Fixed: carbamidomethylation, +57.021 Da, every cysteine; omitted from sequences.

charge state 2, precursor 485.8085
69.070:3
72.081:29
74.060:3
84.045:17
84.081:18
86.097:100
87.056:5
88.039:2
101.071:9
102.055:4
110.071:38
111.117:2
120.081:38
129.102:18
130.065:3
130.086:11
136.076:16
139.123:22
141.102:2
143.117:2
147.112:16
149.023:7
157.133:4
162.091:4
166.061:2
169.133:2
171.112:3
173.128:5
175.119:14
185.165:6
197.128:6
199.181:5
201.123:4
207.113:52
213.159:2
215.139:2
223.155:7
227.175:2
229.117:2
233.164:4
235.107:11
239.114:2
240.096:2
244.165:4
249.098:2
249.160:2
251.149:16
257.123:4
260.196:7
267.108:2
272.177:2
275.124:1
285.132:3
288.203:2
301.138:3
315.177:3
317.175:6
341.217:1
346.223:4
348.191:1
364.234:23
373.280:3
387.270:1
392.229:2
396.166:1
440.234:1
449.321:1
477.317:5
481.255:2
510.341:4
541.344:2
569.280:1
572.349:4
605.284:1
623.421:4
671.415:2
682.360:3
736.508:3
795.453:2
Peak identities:
ion	m/z
imm(K-NH3)	84.081
imm(L/I)	86.097
imm(H)	110.071
imm(F)	120.081
y1-H2O	129.102
y1-NH3	130.086
y1	147.112
internal LL-CO	199.181
a2	207.113
internal LH-CO	223.155
internal LL	227.175
b2	235.107
internal LH	251.149
y2	260.196
b3	348.191
internal LLH	364.234
y3	373.280
internal LLHL	477.317
y4	510.341
y5	623.421
y6	736.508
Peptide: SFLLHLLK - fair
Neutral mass: 969.602 Da

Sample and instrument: The sample was obtained from Schistosoma mansoni. Recorded for this sample: material: male head; time: adult, 45 days after mouse infection; sex: male. enzyme=trypsin.